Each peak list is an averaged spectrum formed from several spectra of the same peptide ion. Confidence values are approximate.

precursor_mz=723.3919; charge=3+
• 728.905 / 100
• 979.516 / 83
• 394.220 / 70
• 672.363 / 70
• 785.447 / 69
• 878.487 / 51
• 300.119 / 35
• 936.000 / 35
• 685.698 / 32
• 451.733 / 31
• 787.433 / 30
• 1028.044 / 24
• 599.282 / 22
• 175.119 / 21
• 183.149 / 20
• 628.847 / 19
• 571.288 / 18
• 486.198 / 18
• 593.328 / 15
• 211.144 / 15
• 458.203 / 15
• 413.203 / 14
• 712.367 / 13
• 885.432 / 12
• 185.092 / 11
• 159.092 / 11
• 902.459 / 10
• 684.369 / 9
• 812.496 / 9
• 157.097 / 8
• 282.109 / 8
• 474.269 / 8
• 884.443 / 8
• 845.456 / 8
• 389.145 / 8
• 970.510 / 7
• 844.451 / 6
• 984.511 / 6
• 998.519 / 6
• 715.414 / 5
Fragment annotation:
157.097 internal PS-28
159.092 immonium W
175.119 y1
183.149 a2
185.092 internal PS
211.144 b2
282.109 internal PSD-18
300.119 internal PSD
389.145 internal SDW
394.220 y6^2
413.203 b4
451.733 y7^2
486.198 internal PSDW
571.288 a5
593.328 y10^2
599.282 b5
628.847 y11^2
672.363 y12^2
684.369 a6
685.698 y18^3
712.367 b6
728.905 y13^2
785.447 y14^2
787.433 y6
878.487 y15^2
885.432 y7-17
902.459 y7
936.000 y16^2
970.510 y17-18^2
979.516 y17^2
998.519 y8-17
1028.044 y18^2
Leading candidate: LPSDWLLSAGLIN(+0.98)GRNVWR [very high]
PTMs: deamidation on N13 | Explained intensity: 93% | Source protein: 5-methyltetrahydropteroyltriglutamate--homocysteine methyltransferase (metE, P25665) | Residues: 280-298 | Species: Escherichia coli

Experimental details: Organism(s): Escherichia coli. Fragmentation technique: HCD.